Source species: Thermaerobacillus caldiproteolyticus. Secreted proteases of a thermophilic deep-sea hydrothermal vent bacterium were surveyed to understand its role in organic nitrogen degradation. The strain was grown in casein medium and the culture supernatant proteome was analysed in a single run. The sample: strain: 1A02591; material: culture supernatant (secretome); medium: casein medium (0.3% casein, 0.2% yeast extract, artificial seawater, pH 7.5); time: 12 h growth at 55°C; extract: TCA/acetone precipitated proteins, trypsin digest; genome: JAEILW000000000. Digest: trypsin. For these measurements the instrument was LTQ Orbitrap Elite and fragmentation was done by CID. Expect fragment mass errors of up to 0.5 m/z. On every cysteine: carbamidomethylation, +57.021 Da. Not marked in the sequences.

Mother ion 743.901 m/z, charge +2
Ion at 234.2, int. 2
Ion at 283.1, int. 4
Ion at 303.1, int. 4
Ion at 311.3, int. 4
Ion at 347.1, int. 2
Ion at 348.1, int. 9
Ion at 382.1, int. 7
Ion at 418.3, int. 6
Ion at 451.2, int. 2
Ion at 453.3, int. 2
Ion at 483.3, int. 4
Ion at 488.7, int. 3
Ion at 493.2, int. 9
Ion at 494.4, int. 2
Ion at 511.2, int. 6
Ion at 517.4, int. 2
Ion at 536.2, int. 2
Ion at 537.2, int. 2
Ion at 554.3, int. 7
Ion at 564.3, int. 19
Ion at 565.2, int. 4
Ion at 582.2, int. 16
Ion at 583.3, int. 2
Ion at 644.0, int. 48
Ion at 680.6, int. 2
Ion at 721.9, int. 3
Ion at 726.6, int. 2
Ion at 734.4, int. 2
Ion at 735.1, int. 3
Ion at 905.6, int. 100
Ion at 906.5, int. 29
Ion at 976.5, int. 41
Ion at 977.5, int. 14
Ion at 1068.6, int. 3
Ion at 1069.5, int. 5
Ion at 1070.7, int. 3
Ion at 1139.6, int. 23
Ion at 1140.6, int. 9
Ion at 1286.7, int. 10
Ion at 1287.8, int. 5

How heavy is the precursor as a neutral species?
1485.787 Da, obtained as 2 × (m/z − 1.00728).

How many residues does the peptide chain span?
Its length is 13 residues.

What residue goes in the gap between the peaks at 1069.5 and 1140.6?
The gap is 71.1, which matches alanine (A), residue mass 71.0.

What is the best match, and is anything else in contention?
SIFYAPQYVALSK (prob. 99%)

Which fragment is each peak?
905.6,y8
644.0,y11^2+
976.5,y9
906.5,y8 iso1
1139.6,y10
564.3,b5-H2O
582.2,b5
977.5,y9 iso1
1286.7,y11
348.1,b3
1140.6,b10
493.2,b4-H2O
554.3,a5
511.2,b4
418.3,y4
1287.8,y11 iso1
1069.5,b9
483.3,a4
1070.7,b9 iso1
735.1,parent-H2O^2+
488.7,y9^2+
583.3,b5 iso1
517.4,y5
453.3,y8^2+
494.4,b4-H2O iso1
234.2,y2
347.1,y3